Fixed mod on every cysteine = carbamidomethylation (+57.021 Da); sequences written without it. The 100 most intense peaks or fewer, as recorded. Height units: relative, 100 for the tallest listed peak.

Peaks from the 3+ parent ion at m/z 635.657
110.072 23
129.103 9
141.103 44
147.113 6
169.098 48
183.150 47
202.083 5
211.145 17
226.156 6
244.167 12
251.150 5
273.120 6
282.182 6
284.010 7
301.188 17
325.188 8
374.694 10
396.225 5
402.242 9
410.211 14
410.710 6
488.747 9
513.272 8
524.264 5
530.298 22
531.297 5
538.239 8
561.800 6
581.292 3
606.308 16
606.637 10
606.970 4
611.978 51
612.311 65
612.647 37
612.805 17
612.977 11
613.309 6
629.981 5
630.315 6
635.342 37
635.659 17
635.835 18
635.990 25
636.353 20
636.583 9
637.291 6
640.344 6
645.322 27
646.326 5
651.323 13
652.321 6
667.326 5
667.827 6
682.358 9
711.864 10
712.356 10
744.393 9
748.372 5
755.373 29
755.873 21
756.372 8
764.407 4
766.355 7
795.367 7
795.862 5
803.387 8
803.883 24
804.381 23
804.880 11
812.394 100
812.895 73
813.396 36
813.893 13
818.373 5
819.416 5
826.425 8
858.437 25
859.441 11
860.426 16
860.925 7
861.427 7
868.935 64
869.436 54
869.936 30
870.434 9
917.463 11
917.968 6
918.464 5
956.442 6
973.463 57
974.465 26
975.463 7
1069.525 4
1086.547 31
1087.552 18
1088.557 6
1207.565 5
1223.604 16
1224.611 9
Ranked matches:
  APINSAQHLDNVDQTGPK (prob. 0.99)
Matched intensity: 81% | Protein match: Ribosomal RNA-processing protein 8 (RRP8, O43159) | Residues the ladder does not order: A6-Q7, Q14-T15
Assigned peaks: 147.11 = y(1) | 244.17 = y(2) | 301.19 = y(3) | 530.30 = y(5) | 645.32 = y(6) | 744.39 = y(7) | 858.44 = y(8) | 973.46 = y(9) | 1086.55 = y(10) | 1223.60 = y(11) | 612.31 = y(11)^2+ | 711.86 = y(13)^2+ | 755.37 = y(14)^2+ | 812.39 = y(15)^2+ | 868.94 = y(16)^2+ | 917.46 = y(17)^2+ | 611.98 = y(17)^3+ | 169.10 = b(2) | 282.18 = b(3) | 396.23 = b(4) | 682.36 = b(7) | 819.42 = b(8) | 410.21 = b(8)^2+ | 524.26 = b(10)^2+ | 581.29 = b(11)^2+ | 129.10 = y(1)-18 | 226.16 = y(2)-18 | 513.27 = y(5)-17 | 956.44 = y(9)-17 | 1069.53 = y(10)-17 | 667.33 = y(12)-18^2+ | 667.83 = y(12)-17^2+ | 803.39 = y(15)-18^2+ | 803.88 = y(15)-17^2+ | 860.43 = y(16)-17^2+ | 141.10 = a(2) | 629.98 = prec-17^3+ | 635.66 = prec^3+ | 183.15 = int. PI-28 | 202.08 = int. NS | 211.15 = int. PI | 251.15 = int. HL | 273.12 = int. NSA | 325.19 = int. PIN | 110.07 = immonium H | 410.71 = b(8)^2+ 13C | 531.30 = y(5) 13C | 630.32 = prec-17^3+ 13C | 635.99 = prec^3+ 13C | 646.33 = y(6) 13C | 755.87 = y(14)^2+ 13C | 756.37 = y(14)^2+ 13C2 | 804.38 = y(15)-17^2+ 13C | 804.88 = y(15)-17^2+ 13C2 | 812.90 = y(15)^2+ 13C | 813.40 = y(15)^2+ 13C2 | 813.89 = y(15)^2+ 13C3 | 859.44 = y(8) 13C | 860.93 = y(16)-17^2+ 13C | 861.43 = y(16)-17^2+ 13C2 | 869.44 = y(16)^2+ 13C | 869.94 = y(16)^2+ 13C2 | 870.43 = y(16)^2+ 13C3 | 917.97 = y(17)^2+ 13C | 918.46 = y(17)^2+ 13C2 | 974.47 = y(9) 13C | 975.46 = y(9) 13C2 | 1087.55 = y(10) 13C | 1088.56 = y(10) 13C2 | 1224.61 = y(11) 13C

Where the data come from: Sample source (organism): Homo sapiens. Fragmentation mode: HCD.